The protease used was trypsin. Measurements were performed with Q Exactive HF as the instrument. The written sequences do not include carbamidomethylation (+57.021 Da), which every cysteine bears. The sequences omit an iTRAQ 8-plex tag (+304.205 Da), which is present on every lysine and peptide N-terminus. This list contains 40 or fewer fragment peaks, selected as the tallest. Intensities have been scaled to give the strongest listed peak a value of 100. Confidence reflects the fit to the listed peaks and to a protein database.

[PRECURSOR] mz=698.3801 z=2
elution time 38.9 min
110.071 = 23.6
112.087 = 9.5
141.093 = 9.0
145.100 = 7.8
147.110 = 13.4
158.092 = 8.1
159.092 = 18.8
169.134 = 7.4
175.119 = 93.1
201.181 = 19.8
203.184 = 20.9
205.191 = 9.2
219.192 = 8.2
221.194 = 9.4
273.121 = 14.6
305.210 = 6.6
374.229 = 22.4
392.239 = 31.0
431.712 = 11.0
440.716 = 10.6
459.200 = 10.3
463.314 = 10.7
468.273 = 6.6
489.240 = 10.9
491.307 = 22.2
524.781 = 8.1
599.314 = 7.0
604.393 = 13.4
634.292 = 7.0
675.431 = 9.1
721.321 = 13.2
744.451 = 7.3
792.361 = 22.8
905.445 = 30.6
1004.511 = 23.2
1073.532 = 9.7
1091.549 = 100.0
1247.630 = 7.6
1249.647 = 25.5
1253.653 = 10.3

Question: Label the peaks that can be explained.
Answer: 175.119 y1 +R; 634.292 y5; 721.321 y6 +S; 792.361 y7 +A; 905.445 y8 +L; 1004.511 y9 +V; 392.239 b1 +S; 491.307 b2 +V; 604.393 b3 +L; 675.431 b4 +A; 158.092 y1-NH3; 273.121 y2-NH3; 459.200 y3-NH3; 744.451 b5-H2O; 463.314 a2; 112.087 imm R-NH3; 159.092 imm W; 305.210 intact tag

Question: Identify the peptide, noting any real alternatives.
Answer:
1. SVLASASWDR [99%]

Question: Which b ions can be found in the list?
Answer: b1, b2, b3 and b4.